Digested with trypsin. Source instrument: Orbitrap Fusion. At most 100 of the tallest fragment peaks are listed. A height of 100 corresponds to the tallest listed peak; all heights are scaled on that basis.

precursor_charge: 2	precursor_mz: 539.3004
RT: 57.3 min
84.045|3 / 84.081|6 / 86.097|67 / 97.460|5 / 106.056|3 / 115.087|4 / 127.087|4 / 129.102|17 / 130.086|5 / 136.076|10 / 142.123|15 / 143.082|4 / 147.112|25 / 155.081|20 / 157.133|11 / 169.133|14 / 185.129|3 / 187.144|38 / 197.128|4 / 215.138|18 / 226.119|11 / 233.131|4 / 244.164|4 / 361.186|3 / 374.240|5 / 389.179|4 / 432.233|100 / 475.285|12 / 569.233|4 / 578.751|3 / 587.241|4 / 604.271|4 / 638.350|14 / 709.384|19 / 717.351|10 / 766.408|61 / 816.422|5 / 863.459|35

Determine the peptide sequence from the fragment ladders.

The precursor at m/z 539.3004, charge 2+, has a neutral mass of 1076.586 Da.

We read the y series from the C-terminus, starting from water plus a proton (19.018):
y1 147.112: +128.094 = K
y3 374.240: +227.128 = a gap that could be A + R, or L/I + N, or Q + V
y4 475.285: +101.045 = T
y5 638.350: +163.065 = Y
y6 709.384: +71.034 = A
y7 766.408: +57.024 = G
y8 863.459: +97.051 = P
Gap between the last y ion and the whole peptide (MH+): 214.13 = a gap that could be L/I + T

Combined: (214.13 Da)PGAYT(227.128 Da)K. These steps give only the mass of each gap.

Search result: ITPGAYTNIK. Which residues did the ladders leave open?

214.13 = IT (calculated 214.132)
227.128 = NI (calculated 227.127)
Calculated mass 1076.587 Da; observed 1076.586 Da.

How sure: 99%
Fragment matches:
432.233,y8²⁺
86.097,immonium L/I
766.408,y7
187.144,a2
863.459,y8
147.112,y1
155.081,internal PG
709.384,y6
215.138,b2
129.102,y1-H2O
638.350,y5
475.285,y4
226.119,internal PGA
136.076,immonium Y
84.081,immonium K-NH3
130.086,y1-NH3
374.240,y3
604.271,internal PGAYTN
197.128,b2-H2O
389.179,internal PGAY
127.087,internal PG-CO